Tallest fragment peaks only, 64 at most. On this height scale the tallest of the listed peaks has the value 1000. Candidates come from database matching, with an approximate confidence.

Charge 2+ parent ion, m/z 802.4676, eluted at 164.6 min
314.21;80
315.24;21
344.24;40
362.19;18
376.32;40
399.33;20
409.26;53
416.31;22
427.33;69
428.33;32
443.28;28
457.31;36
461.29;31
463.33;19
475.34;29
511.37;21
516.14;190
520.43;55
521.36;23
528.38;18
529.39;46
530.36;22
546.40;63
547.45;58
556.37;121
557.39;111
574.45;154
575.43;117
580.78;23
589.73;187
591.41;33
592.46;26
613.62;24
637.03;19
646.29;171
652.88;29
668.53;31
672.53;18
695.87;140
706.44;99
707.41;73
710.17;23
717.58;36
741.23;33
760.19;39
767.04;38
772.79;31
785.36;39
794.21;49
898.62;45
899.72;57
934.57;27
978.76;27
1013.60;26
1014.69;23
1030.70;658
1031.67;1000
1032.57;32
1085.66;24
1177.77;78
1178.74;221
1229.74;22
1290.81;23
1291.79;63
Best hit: TLVLFPNIDAGSK[TMT6plex] (prob. 0.99)
Formula: C71[13C]4H123N16[15N]O21
Calculated mass: 1602.9184 Da
Matched intensity: 46%
Cleavages seen: 9 of 12
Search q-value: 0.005
Taxon: Homo sapiens
Observed mass: 1602.921 Da
Assigned peaks: y1 at 376.32, y2 at 463.33, y3 at 520.43, y4 at 591.41, y5 at 706.44, y8 at 1030.70, y8 2+ at 516.14, y9 at 1177.77, y9 2+ at 589.73, y10 at 1290.81, y10 2+ at 646.29, y11 2+ at 695.87, b3 at 314.21, b4 at 427.33, b5 at 574.45, b8 at 898.62, b4-H2O at 409.26, b5-H2O at 556.37, a4 at 399.33, a5 at 546.40, y3 13C at 521.36

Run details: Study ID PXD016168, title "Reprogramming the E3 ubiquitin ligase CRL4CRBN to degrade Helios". Species of origin: Homo sapiens. Recorded for this sample: run type: fraction series; strain: Jurkat; material: cells; health: T-cell acute lymphoblastic leukemia cell line; time: 4 hours; tmt channels: vehicle (DMSO) x3, ALV1 1 µM, ALV2 1 µM; fraction: 21. Proteolytic enzyme: trypsin. Which instrument and fragmentation? Orbitrap Fusion Lumos and CID. Fragment masses are of low resolution, good to about 0.5 m/z.